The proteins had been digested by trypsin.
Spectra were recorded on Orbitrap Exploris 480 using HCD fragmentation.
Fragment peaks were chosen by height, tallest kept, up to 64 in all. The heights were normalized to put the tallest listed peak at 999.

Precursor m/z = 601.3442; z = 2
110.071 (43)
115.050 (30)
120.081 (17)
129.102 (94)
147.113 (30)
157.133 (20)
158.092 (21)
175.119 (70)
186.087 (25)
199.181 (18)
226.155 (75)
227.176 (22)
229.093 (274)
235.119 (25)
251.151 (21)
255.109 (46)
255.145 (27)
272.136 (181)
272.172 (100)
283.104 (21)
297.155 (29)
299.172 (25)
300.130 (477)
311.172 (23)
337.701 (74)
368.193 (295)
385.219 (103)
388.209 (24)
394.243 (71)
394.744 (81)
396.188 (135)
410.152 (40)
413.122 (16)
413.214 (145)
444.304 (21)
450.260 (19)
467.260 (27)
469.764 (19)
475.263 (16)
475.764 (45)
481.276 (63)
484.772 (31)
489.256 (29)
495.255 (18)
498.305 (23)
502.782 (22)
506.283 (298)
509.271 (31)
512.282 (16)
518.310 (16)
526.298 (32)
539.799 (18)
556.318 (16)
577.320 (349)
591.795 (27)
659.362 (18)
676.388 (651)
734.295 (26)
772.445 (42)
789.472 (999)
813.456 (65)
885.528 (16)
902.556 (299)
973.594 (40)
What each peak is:
  175.119 y1 +R
  272.172 y2 +P
  506.283 y4 +PH
  577.320 y5 +A
  676.388 y6 +V
  789.472 y7 +I
  902.556 y8 +I
  973.594 y9 +A
  115.050 b2 +GG
  229.093 b3 +N
  300.130 b4 +A
  413.214 b5 +I
  526.298 b6 +I
  158.092 y1-NH3
  255.145 y2-NH3
  489.256 y4-NH3
  659.362 y6-NH3
  772.445 y7-NH3
  885.528 y8-NH3
  283.104 b4-NH3
  396.188 b5-NH3
  509.271 b6-NH3
  272.136 a4
  385.219 a5
  498.305 a6
  186.087 int. NA
  199.181 int. II-CO
  227.176 int. II
  235.119 int. PH
  299.172 int. NAI
  110.071 H immonium
Proposed peptides:
- GGNAIIVAPHPR (99%)
Modified residues: none; Chemical formula: C53H88N18O14; Error: +0.9 ppm; Explained intensity: 76%; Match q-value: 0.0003; Precursor neutral mass: 1200.674 Da